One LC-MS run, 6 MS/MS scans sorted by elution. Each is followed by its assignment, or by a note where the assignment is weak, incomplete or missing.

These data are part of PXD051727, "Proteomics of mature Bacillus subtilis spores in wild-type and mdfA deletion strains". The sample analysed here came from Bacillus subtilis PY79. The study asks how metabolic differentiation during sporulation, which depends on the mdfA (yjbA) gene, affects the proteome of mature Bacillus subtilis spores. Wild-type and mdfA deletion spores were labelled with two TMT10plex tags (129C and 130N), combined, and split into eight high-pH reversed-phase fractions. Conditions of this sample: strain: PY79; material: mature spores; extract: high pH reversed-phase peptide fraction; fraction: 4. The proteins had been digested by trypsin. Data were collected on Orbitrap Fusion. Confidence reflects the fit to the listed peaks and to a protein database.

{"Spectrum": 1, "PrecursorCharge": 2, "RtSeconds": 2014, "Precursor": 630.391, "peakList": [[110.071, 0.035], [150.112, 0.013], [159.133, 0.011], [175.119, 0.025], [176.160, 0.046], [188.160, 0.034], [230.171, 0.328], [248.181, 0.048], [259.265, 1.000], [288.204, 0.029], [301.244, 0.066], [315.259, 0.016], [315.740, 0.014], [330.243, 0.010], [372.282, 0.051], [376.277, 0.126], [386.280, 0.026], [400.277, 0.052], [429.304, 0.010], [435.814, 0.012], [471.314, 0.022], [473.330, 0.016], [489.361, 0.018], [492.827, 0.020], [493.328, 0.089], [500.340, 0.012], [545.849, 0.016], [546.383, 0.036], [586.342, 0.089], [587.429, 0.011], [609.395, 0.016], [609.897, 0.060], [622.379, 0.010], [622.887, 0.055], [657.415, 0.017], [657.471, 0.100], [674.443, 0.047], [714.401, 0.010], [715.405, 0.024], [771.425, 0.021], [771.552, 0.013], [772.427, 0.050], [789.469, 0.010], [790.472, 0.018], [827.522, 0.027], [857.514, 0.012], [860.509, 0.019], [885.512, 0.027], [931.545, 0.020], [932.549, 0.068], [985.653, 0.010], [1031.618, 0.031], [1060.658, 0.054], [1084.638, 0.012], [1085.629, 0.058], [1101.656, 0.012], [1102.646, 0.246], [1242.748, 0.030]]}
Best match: [+229.1629]-VAADQGIK[+229.1629]
Reliability: 99%
Not ruled out: -
Bond coverage: 7 of 7 | Taxon: Bacillus subtilis | Order taken from the database: none
Identified fragments: 230.171 (cleaved tag); 376.277 (y1); 586.342 (b4); 301.244 (a1); 400.277 (b2); 372.282 (a2); 674.443 (y4); 546.383 (y3); 471.314 (b3); 771.425 (b6); 931.545 (y7); 860.509 (y6); 489.361 (y2); 657.415 (y4-NH3); 714.401 (b5); 789.469 (y5)

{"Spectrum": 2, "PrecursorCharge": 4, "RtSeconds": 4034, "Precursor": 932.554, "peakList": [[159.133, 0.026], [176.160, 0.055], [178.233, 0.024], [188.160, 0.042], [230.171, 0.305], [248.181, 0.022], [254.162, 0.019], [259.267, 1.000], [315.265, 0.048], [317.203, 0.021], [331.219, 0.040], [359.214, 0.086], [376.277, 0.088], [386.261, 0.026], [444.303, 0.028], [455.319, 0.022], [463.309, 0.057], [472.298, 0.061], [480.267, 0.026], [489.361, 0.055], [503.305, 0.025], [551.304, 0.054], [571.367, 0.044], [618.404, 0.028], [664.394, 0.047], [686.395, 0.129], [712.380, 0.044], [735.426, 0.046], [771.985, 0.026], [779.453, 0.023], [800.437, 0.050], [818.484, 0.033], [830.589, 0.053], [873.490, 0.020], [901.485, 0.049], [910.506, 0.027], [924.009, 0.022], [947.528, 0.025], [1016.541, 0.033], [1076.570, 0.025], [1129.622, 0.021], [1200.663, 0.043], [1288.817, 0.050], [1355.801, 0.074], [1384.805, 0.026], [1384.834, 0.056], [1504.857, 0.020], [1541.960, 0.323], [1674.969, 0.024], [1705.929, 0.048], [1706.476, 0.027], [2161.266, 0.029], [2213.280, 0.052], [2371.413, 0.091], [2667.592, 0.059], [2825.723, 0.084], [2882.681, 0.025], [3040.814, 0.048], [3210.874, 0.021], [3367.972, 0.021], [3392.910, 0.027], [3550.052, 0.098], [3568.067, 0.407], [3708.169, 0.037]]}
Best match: [+229.1629]-ELVDNTPK[+229.1629]PLK[+229.1629]EGIAK[+229.1629]EEAEELK[+229.1629] isolated at M+1
Reliability: 99%
Not ruled out: -
Bond coverage: 16 of 22 | Taxon: Bacillus subtilis | Order taken from the database: P7-K8, P9-L10, K11-E12, G13-I14, A15-K16, A19-E20
Identified fragments: 230.171 (cleaved tag); 686.395 (b4); 2371.413 (y15); 376.277 (y1); 359.214 (b1); 2825.723 (y17); 1355.801 (b8); 472.298 (b2); 489.361 (y2); 800.437 (b5); 901.485 (b6); 3040.814 (y19); 571.367 (b3); 331.219 (a1); 818.484 (y5); 2161.266 (y13); 444.303 (a2); 618.404 (y3); 947.528 (y6); 1076.570 (y7); 1674.969 (y11); 3367.972 (y22); 873.490 (a6); 1504.857 (y9)

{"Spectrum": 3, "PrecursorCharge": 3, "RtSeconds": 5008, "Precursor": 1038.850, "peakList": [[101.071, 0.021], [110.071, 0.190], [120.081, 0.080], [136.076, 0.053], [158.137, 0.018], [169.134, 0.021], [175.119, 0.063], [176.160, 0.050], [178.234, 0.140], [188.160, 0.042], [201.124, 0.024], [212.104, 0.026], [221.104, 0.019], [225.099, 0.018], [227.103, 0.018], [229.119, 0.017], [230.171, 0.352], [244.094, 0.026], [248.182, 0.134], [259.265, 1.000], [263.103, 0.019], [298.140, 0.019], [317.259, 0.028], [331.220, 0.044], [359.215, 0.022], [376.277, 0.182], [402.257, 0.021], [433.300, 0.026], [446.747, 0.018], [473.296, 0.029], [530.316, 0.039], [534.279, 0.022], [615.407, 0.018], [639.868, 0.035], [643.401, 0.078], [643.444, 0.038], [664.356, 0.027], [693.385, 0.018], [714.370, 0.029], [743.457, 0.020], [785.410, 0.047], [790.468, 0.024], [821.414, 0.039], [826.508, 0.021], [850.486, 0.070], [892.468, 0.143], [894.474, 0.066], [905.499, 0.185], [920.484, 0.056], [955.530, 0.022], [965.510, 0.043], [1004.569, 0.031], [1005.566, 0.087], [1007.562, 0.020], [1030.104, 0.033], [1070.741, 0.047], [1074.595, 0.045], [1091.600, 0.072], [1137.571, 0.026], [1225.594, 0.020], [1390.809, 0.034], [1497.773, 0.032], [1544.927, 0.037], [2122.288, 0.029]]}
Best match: [+229.1629]-TAAGLFDVSHM[+15.9949]GEVEVSGNDSLSFLQR isolated at M+3
Reliability: 55%
Not ruled out: [+229.1629]-TAAGLFDVSHM[+15.9949]GEVEVSGN[+0.9840]DSLSFLQR isolated at M+2 (35%)
Taxon: Bacillus subtilis
Identified fragments, taking the likeliest candidate: 230.171 (cleaved tag); 110.071 (imm. H); 905.499 (b7); 1005.566 (b8 13C); 120.081 (imm. F); 643.401 (b5); 1091.600 (b9); 850.486 (y7); 175.119 (y1); 331.220 (b1); 965.510 (y8); 530.316 (b4); 1004.569 (b8); 473.296 (b3); 790.468 (b6); 402.257 (b2); 101.071 (imm. Q); 615.407 (a5)

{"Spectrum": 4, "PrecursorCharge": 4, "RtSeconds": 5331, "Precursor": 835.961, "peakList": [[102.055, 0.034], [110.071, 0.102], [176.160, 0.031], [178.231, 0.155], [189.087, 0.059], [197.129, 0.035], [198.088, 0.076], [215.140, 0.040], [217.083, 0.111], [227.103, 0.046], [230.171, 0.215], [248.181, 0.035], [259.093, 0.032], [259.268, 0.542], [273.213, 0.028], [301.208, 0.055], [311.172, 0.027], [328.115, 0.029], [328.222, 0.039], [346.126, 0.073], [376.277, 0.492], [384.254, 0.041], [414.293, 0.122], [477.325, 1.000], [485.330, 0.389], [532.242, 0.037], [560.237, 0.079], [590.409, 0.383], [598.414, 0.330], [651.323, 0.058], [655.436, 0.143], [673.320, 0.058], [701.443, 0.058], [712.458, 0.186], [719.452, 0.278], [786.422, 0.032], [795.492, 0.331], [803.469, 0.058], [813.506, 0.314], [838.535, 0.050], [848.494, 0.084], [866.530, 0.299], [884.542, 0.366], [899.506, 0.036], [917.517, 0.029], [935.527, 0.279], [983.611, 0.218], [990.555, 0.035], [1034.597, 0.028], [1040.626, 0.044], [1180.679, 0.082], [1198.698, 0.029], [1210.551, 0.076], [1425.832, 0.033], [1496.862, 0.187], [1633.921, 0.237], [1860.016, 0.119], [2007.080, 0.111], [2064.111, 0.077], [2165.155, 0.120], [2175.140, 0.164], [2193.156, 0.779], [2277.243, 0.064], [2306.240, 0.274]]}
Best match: [+229.1629]-ALAIGGTAVGTGINAHPEFGELVSEEITK[+229.1629] isolated at M+1
Reliability: 99%
Not ruled out: -
Bond coverage: 25 of 28 | Taxon: Bacillus subtilis | Order taken from the database: T11-G12, I13-N14, P17-E18
Identified fragments: 477.325 (y2); 2193.156 (b21); 376.277 (y1); 485.330 (b3); 590.409 (y3); 884.542 (b8); 795.492 (b7-H2O); 598.414 (b4); 813.506 (b7); 866.530 (b8-H2O); 935.527 (y6); 719.452 (y4); 2306.240 (b22); 1633.921 (b16); 983.611 (b9); 230.171 (cleaved tag); 1496.862 (b15); 712.458 (b6); 2175.140 (b21-H2O); 655.436 (b5); 414.293 (b2); 2165.155 (a21); 1860.016 (b18); 2007.080 (b19); 217.083 (int. SE); 110.071 (imm. H); 848.494 (y5); 560.237 (int. PEFGE); 2064.111 (b20); 346.126 (int. SEE); 189.087 (int. SE-CO); 701.443 (y4-H2O); 673.320 (int. PEFGEL); 301.208 (b1); 227.103 (int. PE); 1040.626 (b10); 215.140 (int. IT); 197.129 (int. IT-H2O); 102.055 (imm. E); 1425.832 (b14); 259.093 (int. EE); 328.115 (int. SEE-H2O); 1198.698 (b12); 917.517 (y6-H2O); 1034.597 (y7); 273.213 (a1)

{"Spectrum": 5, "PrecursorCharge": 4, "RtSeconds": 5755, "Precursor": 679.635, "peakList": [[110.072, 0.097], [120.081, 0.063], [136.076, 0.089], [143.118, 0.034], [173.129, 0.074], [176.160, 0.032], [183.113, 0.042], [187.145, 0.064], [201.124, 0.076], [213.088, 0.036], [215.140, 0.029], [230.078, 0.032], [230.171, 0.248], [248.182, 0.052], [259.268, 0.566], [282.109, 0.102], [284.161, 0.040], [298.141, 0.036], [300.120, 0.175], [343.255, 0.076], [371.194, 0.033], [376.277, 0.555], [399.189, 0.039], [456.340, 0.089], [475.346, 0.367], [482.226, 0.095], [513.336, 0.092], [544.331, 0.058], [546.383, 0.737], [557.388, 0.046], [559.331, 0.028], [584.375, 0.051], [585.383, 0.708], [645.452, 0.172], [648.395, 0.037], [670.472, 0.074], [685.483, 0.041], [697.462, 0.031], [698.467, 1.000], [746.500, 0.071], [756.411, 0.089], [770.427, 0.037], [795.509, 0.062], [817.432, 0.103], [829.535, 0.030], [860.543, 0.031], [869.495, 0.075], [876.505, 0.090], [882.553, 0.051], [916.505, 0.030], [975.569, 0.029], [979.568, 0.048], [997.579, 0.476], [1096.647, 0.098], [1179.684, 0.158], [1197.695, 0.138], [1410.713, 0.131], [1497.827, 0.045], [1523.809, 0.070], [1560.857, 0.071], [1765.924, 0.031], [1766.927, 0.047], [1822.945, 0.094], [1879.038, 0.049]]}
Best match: [+229.1629]-LLEIPSDVTVTLNDN[+0.9840]NTVAVK[+229.1629] isolated at M+1
Reliability: 65%
Not ruled out: [+229.1629]-LLEIPSDVTVTLN[+0.9840]DN[+0.9840]NTVAVK[+229.1629] (15%); [+229.1629]-LLEIPSDVTVTLN[+0.9840]DNNTVAVK[+229.1629] isolated at M+1 (10%); something else (10%)
Taxon: Bacillus subtilis
Identified fragments, taking the likeliest candidate: 698.467 (b4); 546.383 (y3); 585.383 (b3); 376.277 (y1); 997.579 (b7); 475.346 (y2); 230.171 (cleaved tag); 300.120 (int. PSD); 645.452 (y4); 1179.684 (b9-H2O); 1197.695 (b9); 282.109 (int. PSD-H2O); 1096.647 (b8); 456.340 (b2); 343.255 (b1); 201.124 (int. VT); 173.129 (int. VT-CO); 670.472 (a4); 746.500 (y5); 187.145 (int. TL-CO); 882.553 (b6); 979.568 (b7-H2O); 557.388 (a3); 183.113 (int. VT-H2O); 399.189 (int. PSDV); 230.078 (int. ND); 860.543 (y6); 215.140 (int. TL); 975.569 (y7)

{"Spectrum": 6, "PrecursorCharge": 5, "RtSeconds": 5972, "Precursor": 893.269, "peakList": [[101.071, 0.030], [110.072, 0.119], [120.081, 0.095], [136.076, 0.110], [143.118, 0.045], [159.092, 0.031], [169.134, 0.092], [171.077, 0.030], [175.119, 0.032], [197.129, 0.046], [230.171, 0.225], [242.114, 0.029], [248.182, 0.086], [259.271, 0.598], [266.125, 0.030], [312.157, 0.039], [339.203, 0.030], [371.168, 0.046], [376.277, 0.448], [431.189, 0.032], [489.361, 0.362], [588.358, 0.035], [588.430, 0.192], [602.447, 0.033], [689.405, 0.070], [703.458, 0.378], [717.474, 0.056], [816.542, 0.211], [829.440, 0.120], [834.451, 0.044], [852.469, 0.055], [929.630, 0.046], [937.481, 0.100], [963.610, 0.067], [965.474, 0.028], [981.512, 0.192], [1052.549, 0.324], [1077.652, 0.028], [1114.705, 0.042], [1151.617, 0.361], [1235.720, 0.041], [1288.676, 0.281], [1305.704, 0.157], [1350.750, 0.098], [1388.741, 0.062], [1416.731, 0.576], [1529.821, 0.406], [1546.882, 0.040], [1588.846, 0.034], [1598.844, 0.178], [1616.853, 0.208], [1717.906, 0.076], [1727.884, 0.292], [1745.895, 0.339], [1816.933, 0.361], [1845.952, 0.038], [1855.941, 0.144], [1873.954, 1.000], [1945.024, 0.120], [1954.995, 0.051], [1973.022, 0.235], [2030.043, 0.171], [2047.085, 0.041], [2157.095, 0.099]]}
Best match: [+229.1629]-SGTLTYEAVHQLSEAGVGQSTAVGIGGDPVN[+0.9840]GTNFIDVLK[+229.1629] isolated at M+1
Reliability: 85%
Not ruled out: something else (15%)
Bond coverage: 25 of 39 | Taxon: Bacillus subtilis | Order taken from the database: S1-L4, Q19-D28, P29-V30, G32-T33
Identified fragments: 1873.954 (b16); 1416.731 (b11); 376.277 (y1); 1529.821 (b12); 703.458 (y4); 489.361 (y2); 1151.617 (b9); 1816.933 (b15); 1745.895 (b14); 1052.549 (b8); 1727.884 (b14-H2O); 1288.676 (b10); 1973.022 (b17); 230.171 (cleaved tag); 816.542 (y5); 1616.853 (b13); 588.430 (y3); 981.512 (b7); 1598.844 (b13-H2O); 2030.043 (b18); 1855.941 (b16-H2O); 1945.024 (a17); 110.072 (imm. H); 136.076 (imm. Y); 937.481 (b16(2+)); 1350.750 (y10); 120.081 (imm. F); 169.134 (int. PV-CO); 1717.906 (a14); 689.405 (b5); 963.610 (y6); 1388.741 (a11); 852.469 (b6); 1954.995 (b17-H2O); 197.129 (int. PV); 834.451 (b6-H2O); 1235.720 (y9); 1546.882 (y12); 312.157 (int. DPV); 1845.952 (a16); 588.358 (b4); 266.125 (int. HQ); 101.071 (imm. Q); 1077.652 (y7)